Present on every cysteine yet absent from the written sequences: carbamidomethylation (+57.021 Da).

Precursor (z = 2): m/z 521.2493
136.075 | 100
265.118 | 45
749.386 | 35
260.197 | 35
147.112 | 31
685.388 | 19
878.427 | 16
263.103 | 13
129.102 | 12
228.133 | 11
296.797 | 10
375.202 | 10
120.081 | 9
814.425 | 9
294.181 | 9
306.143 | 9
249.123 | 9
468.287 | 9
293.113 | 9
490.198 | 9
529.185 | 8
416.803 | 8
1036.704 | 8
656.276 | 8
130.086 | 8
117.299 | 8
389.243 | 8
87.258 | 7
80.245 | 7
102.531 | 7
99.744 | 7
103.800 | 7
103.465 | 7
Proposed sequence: YENM(+15.99)VEIK
Match probability: 99%
Other possibilities: nothing close
Theoretical neutral mass: 1040.4848 Da | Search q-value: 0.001 | Measured neutral mass: 1040.484 Da
Assignments:
| m/z | ion |
|---|---|
| 147.112 | y1 |
| 260.197 | y2 |
| 389.243 | y3 |
| 749.386 | y6 |
| 878.427 | y7 |
| 293.113 | b2 |
| 129.102 | y1-H2O |
| 130.086 | y1-NH3 |
| 685.388 | y6-CH4SO |
| 814.425 | y7-CH4SO |
| 265.118 | a2 |
| 490.198 | internal ENM(+15.99)V |
| 136.075 | Y immonium |

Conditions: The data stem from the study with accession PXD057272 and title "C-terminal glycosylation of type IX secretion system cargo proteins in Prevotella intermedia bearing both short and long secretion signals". The origin of the sample is Prevotella intermedia ATCC 25611 = DSM 20706. The sample: strain: ATCC 25611; medium: brain-heart infusion and tryptic soy broth with hemin, vitamin K and cysteine; time: 24 h growth. The peptides come from proteins digested with trypsin. Measurements were performed with Orbitrap Fusion Lumos as the instrument.